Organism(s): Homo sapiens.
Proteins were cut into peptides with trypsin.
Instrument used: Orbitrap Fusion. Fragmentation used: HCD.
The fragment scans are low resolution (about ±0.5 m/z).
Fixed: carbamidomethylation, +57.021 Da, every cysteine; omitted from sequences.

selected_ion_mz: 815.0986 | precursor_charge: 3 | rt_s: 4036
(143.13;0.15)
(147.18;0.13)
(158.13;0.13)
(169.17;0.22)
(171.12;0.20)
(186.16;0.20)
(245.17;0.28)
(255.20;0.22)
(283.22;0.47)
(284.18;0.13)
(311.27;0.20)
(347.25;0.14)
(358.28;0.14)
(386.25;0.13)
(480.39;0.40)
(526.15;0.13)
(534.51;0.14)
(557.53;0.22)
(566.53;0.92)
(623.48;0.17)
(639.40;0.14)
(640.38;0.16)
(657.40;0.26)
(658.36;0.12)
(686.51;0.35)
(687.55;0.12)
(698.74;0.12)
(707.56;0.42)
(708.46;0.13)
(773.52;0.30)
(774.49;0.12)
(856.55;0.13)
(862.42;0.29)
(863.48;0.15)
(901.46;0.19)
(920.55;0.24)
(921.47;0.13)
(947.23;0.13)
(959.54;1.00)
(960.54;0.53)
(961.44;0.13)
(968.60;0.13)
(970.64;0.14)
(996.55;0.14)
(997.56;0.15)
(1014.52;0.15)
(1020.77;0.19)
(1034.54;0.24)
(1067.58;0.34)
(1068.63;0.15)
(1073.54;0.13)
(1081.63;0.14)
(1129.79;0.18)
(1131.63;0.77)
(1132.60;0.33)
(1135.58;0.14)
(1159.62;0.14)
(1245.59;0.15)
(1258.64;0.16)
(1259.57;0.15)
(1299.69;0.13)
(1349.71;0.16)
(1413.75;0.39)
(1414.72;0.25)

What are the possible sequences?
NASMFVNRPALGILPPENFVEK
How sure: firm

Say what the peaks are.
147.18 = y1, 862.42 = y7, 959.54 = y8, 480.39 = y8^2+, 947.23 = y17^2+, 1020.77 = y18^2+, 1129.79 = y20^2+, 186.16 = b2, 920.55 = b8, 1258.64 = b12, 686.51 = b13^2+, 358.28 = y3-17, 169.17 = b2-17, 255.20 = b3-18, 386.25 = b4-18, 158.13 = a2, 245.17 = a3, 863.48 = y7 isotope, 921.47 = b8 isotope, 960.54 = y8 isotope, 1259.57 = b12 isotope

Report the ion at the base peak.
What appears at m/z 959.54 is y8, namely the last 8 residues (PPENFVEK), charge 1+.

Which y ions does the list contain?
y1, y7, y8, y17, y18 and y20.